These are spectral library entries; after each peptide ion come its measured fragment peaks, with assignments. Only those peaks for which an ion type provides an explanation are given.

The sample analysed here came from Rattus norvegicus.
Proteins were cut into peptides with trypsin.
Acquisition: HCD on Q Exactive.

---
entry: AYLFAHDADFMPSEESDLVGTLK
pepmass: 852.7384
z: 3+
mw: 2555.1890
mz: [1151.514, 1004.445, 1274.645, 637.826, 1282.553, 1177.593, 418.265, 832.480, 1123.521, 961.521, 1090.563, 630.420, 185.092, 818.382, 517.335, 703.352, 889.417, 1256.630, 439.156, 215.139, 443.178, 645.235, 745.448, 157.097, 235.107, 260.197, 147.112, 207.112, 1159.577, 167.081, 1254.563]
intensity: [100, 83, 79, 54, 50, 45, 38, 38, 29, 29, 29, 20, 19, 18, 18, 17, 17, 16, 15, 14, 14, 14, 13, 13, 13, 12, 12, 11, 10, 10, 10]
annotation: ["b10+", "b9+", "y12+", "y12++", "b11+", "y11+", "y4+", "y8+", "a10+", "y9+", "y10+", "y6+", "int(PS)", "b7+", "y5+", "b6+", "b8+", "y12-H2O+", "int(HDAD)", "int(TL)", "int(PSEE)", "int(PSEESD)", "y7+", "int(VG)", "b2+", "y2+", "y1+", "a2+", "y11-H2O+", "int(PS-H2O)", "a11+"]
Certainty: 0.99

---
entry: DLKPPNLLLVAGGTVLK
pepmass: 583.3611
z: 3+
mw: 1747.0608
mz: [778.446, 645.392, 574.356, 744.463, 665.361, 857.548, 891.526, 201.123, 1004.612, 260.197, 422.240, 309.156, 147.113, 535.327, 389.726, 333.182]
intensity: [100, 99, 71, 67, 67, 54, 49, 28, 23, 23, 22, 20, 20, 19, 18, 12]
annotation: ["b7+", "y7+", "y6+", "y8+", "b6+", "y9+", "b8+", "a2+", "b9+", "y2+", "int(PPNL)", "int(PPN)", "y1+", "int(PPNLL)", "b7++", "b6++"]
Certainty: 0.99

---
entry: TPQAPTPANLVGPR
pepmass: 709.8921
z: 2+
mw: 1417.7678
mz: [1021.578, 1092.613, 823.477, 398.203, 226.118, 297.155, 171.113, 327.166, 1220.676, 309.155, 412.242, 199.108, 924.525, 380.192, 1203.657, 329.193, 370.208, 200.102, 1004.556, 659.867, 659.367, 655.388, 511.295, 181.097, 602.337, 155.081, 601.836, 381.180, 172.106, 283.140, 541.344, 428.262, 198.123]
intensity: [100, 27, 22, 20, 13, 12, 10, 10, 8, 8, 7, 6, 6, 5, 4, 4, 4, 4, 4, 3, 3, 3, 3, 2, 2, 2, 2, 2, 2, 2, 2, 2, 2]
annotation: ["y10+", "y11+", "y8+", "b4+", "int(PQ)", "int(PQA)", "a2+", "b3+", "y12+", "b3-H2O+", "y8++", "b2+", "y9+", "b4-H2O+", "y12-NH3+", "y3+", "a4+", "int(QA)", "y10-NH3+", "y13++ M+1", "y13++", "y6+", "y10++", "b2-H2O+", "y12-H2O++ M+1", "int(GP)", "y12-H2O++", "b4-NH3+", "int(QA-CO)", "int(PAN)", "y5+", "y4+", "int(PQ-CO)"]
Certainty: 0.99